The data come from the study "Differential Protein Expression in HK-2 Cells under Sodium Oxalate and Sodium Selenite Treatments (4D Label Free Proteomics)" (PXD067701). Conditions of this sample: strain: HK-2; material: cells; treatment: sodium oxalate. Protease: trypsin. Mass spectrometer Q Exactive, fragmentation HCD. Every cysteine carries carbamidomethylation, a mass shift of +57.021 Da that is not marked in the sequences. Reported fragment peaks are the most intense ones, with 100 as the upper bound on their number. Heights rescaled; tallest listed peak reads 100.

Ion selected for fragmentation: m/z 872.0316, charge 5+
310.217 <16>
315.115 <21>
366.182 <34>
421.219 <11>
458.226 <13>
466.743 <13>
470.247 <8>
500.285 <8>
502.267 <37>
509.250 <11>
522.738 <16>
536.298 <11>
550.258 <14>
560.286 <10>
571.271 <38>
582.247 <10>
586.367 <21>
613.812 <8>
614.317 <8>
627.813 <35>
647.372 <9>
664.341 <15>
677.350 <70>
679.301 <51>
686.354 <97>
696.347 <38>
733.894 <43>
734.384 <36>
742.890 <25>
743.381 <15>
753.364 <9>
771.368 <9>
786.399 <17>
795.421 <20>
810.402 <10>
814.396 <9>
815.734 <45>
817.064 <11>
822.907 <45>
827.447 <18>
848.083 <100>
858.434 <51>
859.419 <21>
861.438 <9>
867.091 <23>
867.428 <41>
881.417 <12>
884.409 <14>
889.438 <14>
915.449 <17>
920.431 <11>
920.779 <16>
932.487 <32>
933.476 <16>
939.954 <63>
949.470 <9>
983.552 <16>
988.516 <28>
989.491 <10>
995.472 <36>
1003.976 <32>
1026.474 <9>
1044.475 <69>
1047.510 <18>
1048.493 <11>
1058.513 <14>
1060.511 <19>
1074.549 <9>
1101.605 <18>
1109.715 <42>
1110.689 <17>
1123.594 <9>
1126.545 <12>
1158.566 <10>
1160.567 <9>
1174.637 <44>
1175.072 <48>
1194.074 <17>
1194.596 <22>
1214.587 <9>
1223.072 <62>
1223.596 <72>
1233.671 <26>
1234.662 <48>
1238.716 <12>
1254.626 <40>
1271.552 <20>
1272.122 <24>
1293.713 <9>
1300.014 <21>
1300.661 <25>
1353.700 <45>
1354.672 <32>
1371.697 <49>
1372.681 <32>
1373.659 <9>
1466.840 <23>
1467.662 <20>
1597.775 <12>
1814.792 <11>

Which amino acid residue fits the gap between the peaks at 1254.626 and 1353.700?
For a gap of 99.074, the match is valine (V), with residue mass 99.068.

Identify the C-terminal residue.
Arginine (R).

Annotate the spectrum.
310.217 int. PLV | 315.115 int. CGP | 366.182 b3 | 458.226 y8-17^2 | 466.743 y8^2 | 470.247 int. PMIQ | 502.267 y4 | 522.738 b9^2 | 536.298 int. PPPMI | 550.258 int. PPPEE | 560.286 b5 | 571.271 b10^2 | 582.247 int. PPEEE | 627.813 b11^2 | 677.350 b12^2 | 679.301 int. PPPEEE | 686.354 y12^2 | 696.347 y6 | 733.894 b13^2 | 734.384 y13-17^2 | 742.890 y13^2 | 786.399 b7 | 795.421 y7 | 814.396 y14-17^2 | 815.734 y21^3 | 822.907 y14^2 | 848.083 y22^3 | 858.434 y15^2 | 867.091 y23^3 | 867.428 y23^3 13C | 915.449 y8-17 | 920.431 y24^3 | 932.487 y8 | 939.954 y16^2 | 995.472 y17-17^2 | 1003.976 y17^2 | 1026.474 b9-18 | 1044.475 b9 | 1047.510 y9 | 1060.511 y18^2 | 1160.567 y10 | 1214.587 y21-17^2 | 1223.072 y21^2 | 1254.626 b11 | 1353.700 b12 | 1354.672 y12-17 | 1371.697 y12 | 1597.775 b14

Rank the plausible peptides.
DHLPPPEEEPLVLMCGPPPMIQYACLPNLDHVGHPTER
Confidence in the match: 99%
Close rivals: n/a

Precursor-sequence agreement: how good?
The calculated value is m/z 872.0200, and the resulting error is +13.3 ppm.

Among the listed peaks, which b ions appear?
b3, b5, b7, b9, b10, b11, b12, b13 and b14.

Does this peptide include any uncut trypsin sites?
There are none.

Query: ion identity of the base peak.
That's y22^3 at m/z 848.083, in other words the last 22 residues (PPPMIQYACLPNLDHVGHPTER), charge 3+.